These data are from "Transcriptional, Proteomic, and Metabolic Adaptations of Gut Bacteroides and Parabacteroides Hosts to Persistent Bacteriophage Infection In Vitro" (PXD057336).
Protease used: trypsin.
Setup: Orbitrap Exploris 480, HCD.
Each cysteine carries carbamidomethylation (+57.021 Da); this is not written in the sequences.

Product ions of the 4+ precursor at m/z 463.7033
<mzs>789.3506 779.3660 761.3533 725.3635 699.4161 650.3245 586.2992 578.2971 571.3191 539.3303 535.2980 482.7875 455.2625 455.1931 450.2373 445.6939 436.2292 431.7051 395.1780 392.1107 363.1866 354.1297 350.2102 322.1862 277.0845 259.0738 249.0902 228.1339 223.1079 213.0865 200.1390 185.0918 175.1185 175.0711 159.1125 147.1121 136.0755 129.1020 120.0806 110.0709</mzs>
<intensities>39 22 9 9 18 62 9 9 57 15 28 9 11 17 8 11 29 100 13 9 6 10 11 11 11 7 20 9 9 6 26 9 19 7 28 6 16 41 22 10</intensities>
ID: none found